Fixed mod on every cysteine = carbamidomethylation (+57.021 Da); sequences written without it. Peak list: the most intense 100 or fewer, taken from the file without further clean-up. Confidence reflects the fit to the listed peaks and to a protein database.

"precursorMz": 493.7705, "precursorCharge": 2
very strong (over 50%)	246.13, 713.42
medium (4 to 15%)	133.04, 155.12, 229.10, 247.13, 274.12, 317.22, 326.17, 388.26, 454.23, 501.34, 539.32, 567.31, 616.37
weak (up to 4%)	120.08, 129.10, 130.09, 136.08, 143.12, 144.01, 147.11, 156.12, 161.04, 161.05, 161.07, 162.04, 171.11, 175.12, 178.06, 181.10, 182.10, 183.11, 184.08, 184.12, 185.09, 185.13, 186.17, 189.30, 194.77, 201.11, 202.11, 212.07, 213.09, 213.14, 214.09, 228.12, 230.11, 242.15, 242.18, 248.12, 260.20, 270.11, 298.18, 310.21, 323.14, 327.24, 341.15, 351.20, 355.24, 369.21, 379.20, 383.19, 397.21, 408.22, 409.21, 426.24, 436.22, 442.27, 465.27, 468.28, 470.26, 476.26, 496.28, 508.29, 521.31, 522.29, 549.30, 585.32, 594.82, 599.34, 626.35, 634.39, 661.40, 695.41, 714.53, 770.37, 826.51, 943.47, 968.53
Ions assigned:
147.11 y1 +K
260.20 y2 +L
317.22 y3 +G
388.26 y4 +A
501.34 y5 +L
616.37 y6 +D
713.42 y7 +P
826.51 y8 +I
274.12 b2 +CI
129.10 y1-H2O
130.09 y1-NH3
599.34 y6-NH3
695.41 y7-H2O
133.04 a1
246.13 a2
143.12 int GL-CO
171.11 int GL
185.09 int PD-CO
185.13 int LA
213.09 int PD
242.15 int LAG
326.17 int IPD
355.24 int LAGL
397.21 int PDLA
454.23 int PDLAG
567.31 int PDLAGL
214.09 int PD M+1
247.13 a2 M+1
Proposed peptide: CIPDLAGLK [0.99]
Theoretical neutral mass: 985.5267 Da; Mass error: -0.2 ppm; Share of listed intensity explained: 85%; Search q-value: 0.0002

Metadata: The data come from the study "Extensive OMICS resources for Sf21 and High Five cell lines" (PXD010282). Species listed for the study: Spodoptera frugiperda and Trichoplusia ni. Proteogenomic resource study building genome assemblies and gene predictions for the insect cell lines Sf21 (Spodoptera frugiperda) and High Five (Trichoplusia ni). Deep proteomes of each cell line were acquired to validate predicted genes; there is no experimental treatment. Sample conditions: strain: High Five; material: cells; extract: tryptic peptides, high pH reversed-phase prefractionated; method: MaxQuant Andromeda peak list, HCD FTMS. The digest was prepared with trypsin. The software merged each recognised isotope cluster into one peak at charge 1.